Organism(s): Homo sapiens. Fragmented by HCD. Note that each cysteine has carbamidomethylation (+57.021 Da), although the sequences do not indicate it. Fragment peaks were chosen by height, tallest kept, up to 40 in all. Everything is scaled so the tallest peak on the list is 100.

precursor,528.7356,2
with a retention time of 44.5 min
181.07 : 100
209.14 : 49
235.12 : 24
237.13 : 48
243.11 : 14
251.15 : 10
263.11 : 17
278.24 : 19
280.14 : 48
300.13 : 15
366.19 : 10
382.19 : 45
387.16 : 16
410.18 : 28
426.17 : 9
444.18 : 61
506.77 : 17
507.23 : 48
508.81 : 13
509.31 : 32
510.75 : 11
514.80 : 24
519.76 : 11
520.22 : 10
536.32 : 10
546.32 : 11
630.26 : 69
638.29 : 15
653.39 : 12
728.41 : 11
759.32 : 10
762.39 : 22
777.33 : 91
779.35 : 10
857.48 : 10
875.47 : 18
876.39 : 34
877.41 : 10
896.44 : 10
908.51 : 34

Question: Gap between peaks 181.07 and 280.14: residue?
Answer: They sit 99.07 apart, and that matches valine (V) (residue mass 99.07).

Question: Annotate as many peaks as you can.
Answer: b1 181.07 | y2 243.11 | b2 280.14 | y3 300.13 | y4 387.16 | y5-H2O 426.17 | y5 444.18 | prec-NH3++ 520.22 | y6 630.26 | y7-H2O 759.32 | y7 777.33

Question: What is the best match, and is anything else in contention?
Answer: [Carbamyl]-HVFWGSGSH
Confidence: almost certain, 99%
Next best: none found

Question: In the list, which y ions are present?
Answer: y2, y3, y4, y5, y6 and y7.

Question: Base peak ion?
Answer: m/z 181.07 corresponds to b1, i.e. the first residue (H), charge 1+.